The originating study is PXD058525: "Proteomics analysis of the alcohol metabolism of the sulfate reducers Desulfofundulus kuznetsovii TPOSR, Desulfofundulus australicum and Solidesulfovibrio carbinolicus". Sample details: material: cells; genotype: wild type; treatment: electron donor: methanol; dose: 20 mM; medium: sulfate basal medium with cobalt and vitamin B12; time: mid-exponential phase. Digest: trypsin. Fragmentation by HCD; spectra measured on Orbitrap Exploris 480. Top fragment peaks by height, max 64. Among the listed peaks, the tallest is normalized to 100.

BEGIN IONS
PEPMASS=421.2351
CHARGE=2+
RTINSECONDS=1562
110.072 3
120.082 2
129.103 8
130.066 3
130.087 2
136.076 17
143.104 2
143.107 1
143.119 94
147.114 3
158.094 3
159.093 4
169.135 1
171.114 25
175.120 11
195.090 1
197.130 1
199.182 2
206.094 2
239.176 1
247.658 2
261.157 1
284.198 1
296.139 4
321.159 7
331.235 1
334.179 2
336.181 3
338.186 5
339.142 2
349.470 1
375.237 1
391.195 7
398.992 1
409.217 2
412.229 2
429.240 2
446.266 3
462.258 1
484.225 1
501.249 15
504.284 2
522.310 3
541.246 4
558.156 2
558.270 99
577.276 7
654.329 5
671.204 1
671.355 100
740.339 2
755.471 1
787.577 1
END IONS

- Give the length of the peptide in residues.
  Peptide length = 7 residues.

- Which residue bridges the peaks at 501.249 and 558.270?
  Subtraction gives 57.021, which matches the residue mass of glycine (G) (57.021).

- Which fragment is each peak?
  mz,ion
136.076,immonium Y
143.119,a2
158.094,y1-NH3
171.114,b2
175.120,y1
284.198,b3
321.159,y2-NH3
334.179,LGY internal
336.181,y5^2
338.186,y2
412.229,p-H2O^2
484.225,y3-NH3
501.249,y3
504.284,b5
541.246,y4-NH3
558.270,y4
654.329,y5-NH3
671.355,y5

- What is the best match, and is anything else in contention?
  GILGYYR
Confidence in the match: 0.99
Other contenders: n/a

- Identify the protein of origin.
  GAF domain-containing protein (C3Y92_08350, A0A4P6HMN4, Solidesulfovibrio carbinolicus), residues 81 to 87.

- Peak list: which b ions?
  b2, b3 and b5.

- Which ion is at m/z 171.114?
  The ion b2 gives the peak at m/z 171.114; it corresponds to the first 2 residues (GI), charge 1+.